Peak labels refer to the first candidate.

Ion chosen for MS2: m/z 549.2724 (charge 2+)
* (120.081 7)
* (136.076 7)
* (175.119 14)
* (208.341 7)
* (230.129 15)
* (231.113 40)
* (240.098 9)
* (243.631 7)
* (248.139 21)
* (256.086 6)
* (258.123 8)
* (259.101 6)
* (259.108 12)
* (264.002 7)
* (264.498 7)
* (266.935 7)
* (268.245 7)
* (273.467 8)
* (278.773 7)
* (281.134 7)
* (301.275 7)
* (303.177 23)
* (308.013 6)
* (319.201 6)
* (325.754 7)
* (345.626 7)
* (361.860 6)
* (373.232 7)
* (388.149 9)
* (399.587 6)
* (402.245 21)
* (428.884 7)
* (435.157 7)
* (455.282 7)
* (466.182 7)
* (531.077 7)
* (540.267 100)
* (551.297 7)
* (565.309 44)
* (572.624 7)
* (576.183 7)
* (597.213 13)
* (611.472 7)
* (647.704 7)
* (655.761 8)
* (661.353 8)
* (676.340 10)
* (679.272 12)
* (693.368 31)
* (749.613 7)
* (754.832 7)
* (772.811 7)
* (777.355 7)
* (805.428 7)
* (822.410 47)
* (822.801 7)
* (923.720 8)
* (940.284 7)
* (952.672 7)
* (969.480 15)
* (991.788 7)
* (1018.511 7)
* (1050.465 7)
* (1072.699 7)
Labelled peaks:
precursor-H2O++ 540.267
y6 822.410
y4 565.309
y5 693.368
y2 303.177
y3 402.245
a2 248.139
y7 969.480
y1 175.119
b2-NH3 259.108
b5-NH3 679.272
y5-NH3 676.340
b3-NH3 388.149
b2-H2O 258.123
imm F 120.081
imm Y 136.076
b6-H2O 777.355
Match: QFEQYVQR - 0.99
Chemical formula: C49H72N14O15
Calculated mass: 1096.5302 Da
Bond coverage: 7 of 7
Protein match: UBC core domain-containing protein (CHLRE_08g370850v5, A0A2K3DH96)
Protein positions: 160-167
Measured neutral mass: 1096.530 Da
Residues whose order the peaks leave open: none

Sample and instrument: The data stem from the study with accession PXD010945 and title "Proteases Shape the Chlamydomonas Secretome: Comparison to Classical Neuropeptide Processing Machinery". Material from Chlamydomonas reinhardtii was analysed. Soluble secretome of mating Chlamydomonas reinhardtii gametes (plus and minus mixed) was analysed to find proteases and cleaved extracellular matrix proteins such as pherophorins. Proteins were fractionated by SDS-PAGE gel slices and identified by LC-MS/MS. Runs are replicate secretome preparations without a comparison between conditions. The sample: material: soluble secretome of mating gametes; extract: SDS-PAGE gel slice, tryptic digest. The proteins were cleaved with trypsin. Measurements were performed with Orbitrap Fusion as the instrument.